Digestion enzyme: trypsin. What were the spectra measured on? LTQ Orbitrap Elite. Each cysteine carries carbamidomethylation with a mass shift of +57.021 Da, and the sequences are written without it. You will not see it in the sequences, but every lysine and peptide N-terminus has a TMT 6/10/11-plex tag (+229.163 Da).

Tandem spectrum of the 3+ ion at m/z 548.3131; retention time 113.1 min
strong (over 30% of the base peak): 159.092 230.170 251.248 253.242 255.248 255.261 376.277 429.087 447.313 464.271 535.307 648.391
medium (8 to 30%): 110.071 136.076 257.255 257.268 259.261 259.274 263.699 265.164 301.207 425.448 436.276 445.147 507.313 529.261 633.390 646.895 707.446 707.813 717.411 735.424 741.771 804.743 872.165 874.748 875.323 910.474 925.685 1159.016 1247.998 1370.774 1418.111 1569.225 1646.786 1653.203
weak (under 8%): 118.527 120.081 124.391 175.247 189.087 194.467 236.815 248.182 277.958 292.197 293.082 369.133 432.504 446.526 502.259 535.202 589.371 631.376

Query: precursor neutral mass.
With 1.00728 as the proton mass, (m/z − 1.00728) × 3 = 1641.917 Da.

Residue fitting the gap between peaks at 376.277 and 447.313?
It works out to 71.036, which fits alanine (A) (residue mass 71.037).

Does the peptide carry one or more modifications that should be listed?
Modifications to report: none.

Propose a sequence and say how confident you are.
AYAISTSSWAK 0.99

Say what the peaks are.
376.277 is y1; 447.313 is y2; 633.390 is y3; 301.207 is b1; 464.271 is b2; 535.307 is b3; 648.391 is b4; 735.424 is b5; 717.411 is b5-H2O; 436.276 is a2; 507.313 is a3; 136.076 is imm(Y); 159.092 is imm(W); 230.170 is tag ion